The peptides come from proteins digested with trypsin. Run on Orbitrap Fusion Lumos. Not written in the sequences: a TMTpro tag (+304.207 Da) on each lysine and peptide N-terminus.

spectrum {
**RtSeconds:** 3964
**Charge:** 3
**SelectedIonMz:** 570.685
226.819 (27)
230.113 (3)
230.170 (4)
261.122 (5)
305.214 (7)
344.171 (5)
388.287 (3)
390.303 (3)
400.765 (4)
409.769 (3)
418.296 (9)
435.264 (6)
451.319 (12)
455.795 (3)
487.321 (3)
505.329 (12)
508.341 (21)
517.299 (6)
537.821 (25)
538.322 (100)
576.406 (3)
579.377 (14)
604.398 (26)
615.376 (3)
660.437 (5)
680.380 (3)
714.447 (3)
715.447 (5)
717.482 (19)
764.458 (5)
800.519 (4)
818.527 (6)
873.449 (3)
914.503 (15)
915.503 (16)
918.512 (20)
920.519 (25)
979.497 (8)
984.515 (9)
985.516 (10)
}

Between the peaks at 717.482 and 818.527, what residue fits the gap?
They sit 101.045 apart, and that matches threonine (T) (residue mass 101.048).

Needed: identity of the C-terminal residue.
Lysine, symbol K.

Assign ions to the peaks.
mz,ion
451.319,y1+ +K
508.341,y2+ +G
579.377,y3+ +A
764.458,y5+ +GQ
418.296,b1+ +L
505.329,b2+ +S
604.398,b3+ +V
717.482,b4+ +L
818.527,b5+ +T
487.321,b2-H2O+
800.519,b5-H2O+
390.303,a1+
576.406,a3+
305.214,whole tag

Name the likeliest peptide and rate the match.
{"LSVLTQGQAGK": 0.99}

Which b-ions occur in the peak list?
b1, b2, b3, b4 and b5.

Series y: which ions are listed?
y1, y2, y3 and y5.

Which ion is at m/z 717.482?
The peak at m/z 717.482 is b4+: the first 4 residues (LSVL), charge 1+.

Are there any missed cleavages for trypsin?
Zero missed sites.